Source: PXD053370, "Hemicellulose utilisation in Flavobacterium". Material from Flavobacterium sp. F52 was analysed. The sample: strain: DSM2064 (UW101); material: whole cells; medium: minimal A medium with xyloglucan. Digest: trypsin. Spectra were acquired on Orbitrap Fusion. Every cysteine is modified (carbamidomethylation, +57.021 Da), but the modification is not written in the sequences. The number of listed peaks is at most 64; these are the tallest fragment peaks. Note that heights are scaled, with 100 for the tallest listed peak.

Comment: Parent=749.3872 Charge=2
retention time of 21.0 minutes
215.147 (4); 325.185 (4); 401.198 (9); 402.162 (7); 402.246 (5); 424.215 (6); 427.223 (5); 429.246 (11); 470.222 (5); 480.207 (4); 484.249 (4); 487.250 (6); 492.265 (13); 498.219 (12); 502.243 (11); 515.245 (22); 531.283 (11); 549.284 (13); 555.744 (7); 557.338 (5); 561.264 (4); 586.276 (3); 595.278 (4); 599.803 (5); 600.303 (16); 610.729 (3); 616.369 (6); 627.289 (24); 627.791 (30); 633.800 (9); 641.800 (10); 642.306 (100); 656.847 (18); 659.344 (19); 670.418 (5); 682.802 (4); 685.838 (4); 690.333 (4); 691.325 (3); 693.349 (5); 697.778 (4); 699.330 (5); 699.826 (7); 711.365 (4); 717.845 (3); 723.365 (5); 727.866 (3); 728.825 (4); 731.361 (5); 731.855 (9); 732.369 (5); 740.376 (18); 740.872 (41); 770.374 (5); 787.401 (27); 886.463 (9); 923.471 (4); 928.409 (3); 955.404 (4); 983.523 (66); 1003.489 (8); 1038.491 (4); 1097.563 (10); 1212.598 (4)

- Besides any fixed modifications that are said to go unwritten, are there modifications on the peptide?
  Nope.

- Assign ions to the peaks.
  402.25 is y3, 531.28 is y4, 659.34 is y5, 787.40 is y6, 886.46 is y7, 983.52 is y8, 492.27 is y8^2, 1097.56 is y9, 549.28 is y9^2, 1212.60 is y10, 401.20 is b4, 515.25 is b5, 711.37 is b7, 770.37 is y6-17, 633.80 is y11-17^2, 498.22 is b5-17, 595.28 is b6-17, 693.35 is b7-18, 487.25 is a5, 740.38 is prec-18^2, 740.87 is prec-17^2, 325.19 is int(PVQ), 402.16 is int(TADN)

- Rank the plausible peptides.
  LTADNPVQQENLR
Conf.: 99%

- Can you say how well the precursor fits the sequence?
  A theoretical m/z of 749.3864 puts the error at +1.0 ppm.